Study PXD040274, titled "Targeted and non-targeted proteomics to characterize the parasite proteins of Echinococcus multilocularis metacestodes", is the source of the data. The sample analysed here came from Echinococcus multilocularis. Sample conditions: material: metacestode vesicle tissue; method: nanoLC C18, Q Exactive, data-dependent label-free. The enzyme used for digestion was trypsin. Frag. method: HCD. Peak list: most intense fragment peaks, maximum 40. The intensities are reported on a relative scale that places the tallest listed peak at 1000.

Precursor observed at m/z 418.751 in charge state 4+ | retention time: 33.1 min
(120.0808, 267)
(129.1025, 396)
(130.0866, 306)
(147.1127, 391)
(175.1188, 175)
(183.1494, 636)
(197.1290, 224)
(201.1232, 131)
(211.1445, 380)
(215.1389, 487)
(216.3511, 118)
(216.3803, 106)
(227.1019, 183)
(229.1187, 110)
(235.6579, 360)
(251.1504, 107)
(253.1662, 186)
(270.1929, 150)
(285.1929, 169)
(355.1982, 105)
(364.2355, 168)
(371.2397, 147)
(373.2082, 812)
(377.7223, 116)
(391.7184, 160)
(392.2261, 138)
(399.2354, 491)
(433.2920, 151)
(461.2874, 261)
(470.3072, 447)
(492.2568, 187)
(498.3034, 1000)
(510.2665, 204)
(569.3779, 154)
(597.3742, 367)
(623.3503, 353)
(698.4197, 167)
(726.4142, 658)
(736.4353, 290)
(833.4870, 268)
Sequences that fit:
  LREVVELPLLHPEK (high)
Order not fixed by the main ion series: L1-R2, P12-E13
Labelled peaks: 498.3034 b4; 373.2082 y3; 726.4142 b6; 183.1494 int LP-CO; 399.2354 b3; 470.3072 a4; 129.1025 y1-H2O; 147.1127 y1; 211.1445 int LP; 597.3742 b5; 623.3503 y5; 130.0866 y1-NH3; 736.4353 y6; 833.4870 y7; 461.2874 int PLLH; 510.2665 y4; 492.2568 y4-H2O; 253.1662 b2-NH3; 227.1019 int PE; 364.2355 int LLH; 698.4197 a6; 569.3779 a5; 270.1929 b2; 371.2397 a3; 201.1232 int EV-CO; 229.1187 int EV; 251.1504 int LH; 355.1982 y3-H2O